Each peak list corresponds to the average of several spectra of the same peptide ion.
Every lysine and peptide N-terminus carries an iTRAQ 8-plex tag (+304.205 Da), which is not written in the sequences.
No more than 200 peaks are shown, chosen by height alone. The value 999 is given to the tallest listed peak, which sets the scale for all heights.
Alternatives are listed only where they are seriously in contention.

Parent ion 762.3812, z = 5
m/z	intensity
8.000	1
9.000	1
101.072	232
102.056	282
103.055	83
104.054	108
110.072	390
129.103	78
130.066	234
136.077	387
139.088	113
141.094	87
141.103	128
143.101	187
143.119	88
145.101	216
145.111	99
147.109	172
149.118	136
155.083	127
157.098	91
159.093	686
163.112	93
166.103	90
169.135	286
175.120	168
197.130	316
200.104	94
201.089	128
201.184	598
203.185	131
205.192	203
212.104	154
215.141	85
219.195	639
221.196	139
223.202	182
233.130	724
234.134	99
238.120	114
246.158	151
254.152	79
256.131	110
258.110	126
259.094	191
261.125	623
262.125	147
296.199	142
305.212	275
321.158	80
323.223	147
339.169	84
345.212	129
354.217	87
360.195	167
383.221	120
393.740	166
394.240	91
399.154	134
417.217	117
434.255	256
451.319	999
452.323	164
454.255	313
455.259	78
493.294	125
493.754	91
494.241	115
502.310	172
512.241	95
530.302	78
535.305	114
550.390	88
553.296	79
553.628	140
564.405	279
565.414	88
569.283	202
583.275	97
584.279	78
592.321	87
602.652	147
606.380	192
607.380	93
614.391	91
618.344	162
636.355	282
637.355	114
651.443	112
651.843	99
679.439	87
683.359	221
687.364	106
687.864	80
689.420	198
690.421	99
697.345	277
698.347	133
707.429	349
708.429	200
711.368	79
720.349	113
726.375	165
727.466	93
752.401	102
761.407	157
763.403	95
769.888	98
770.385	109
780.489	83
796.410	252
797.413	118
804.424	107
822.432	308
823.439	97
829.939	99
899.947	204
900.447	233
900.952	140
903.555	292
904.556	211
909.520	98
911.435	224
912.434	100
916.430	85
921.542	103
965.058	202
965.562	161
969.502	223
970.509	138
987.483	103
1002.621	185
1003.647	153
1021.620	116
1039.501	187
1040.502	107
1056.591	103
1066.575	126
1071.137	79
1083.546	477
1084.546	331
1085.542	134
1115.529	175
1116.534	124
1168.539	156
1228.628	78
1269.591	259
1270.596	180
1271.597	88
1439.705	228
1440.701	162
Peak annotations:
- y1, 175.120
- y2, 246.158
- y3, 383.221
- y4, 454.255
- y5, 569.283
- y6, 697.345
- y7, 796.410
- y8, 911.435
- y9, 1039.501
- y10, 1168.539
- y11, 1269.591
- y13++, 720.349
- y14++, 769.888
- y16++, 899.947
- b1, 434.255
- b2, 535.305
- b3, 636.355
- b4, 822.432
- b5, 969.502
- b6, 1083.546
- b10, 1439.705
- b3-H2O, 618.344
- b4-H2O, 804.424
- internal PGT-H2O, 238.120
- internal PGT, 256.131
- internal AEG, 258.110
- internal PYV, 360.195
- internal PYVG, 417.217
- internal PYVGL, 530.302
- imm(Q), 101.072
- imm(E), 102.056
- imm(H), 110.072
- imm(Y), 136.077
- imm(W), 159.093
- cleaved tag, 305.212
- y4 isotope, 455.259
- b3 isotope, 637.355
- y6 isotope, 698.347
- y14++ isotope, 770.385
- y7 isotope, 797.413
- b4 isotope, 823.439
- y16++ isotope, 900.447
- y16++ 2nd isotope, 900.952
- y8 isotope, 912.434
- b5 isotope, 970.509
- y9 isotope, 1040.502
- b6 isotope, 1084.546
- b6 2nd isotope, 1085.542
- y11 isotope, 1270.596
- y11 2nd isotope, 1271.597
- b10 isotope, 1440.701
What it could be:
  ETTWFNPGTTSLAEGLPYVGLTEQDVQDAHAR, secure
Modifications: only the fixed ones
Elemental formula: C161[13C]7H255N44[15N]O56
Calculated mass: 3806.8695 Da
Protein: D-serine dehydratase (dsdA, P00926)
Residues: 24-55
Protein's organism: Escherichia coli
Order not shown by the fragments: P7-T10, S11-L16, P17-Y18, G20-L21

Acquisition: Sample origin: Escherichia coli. For these spectra the fragmentation method was HCD.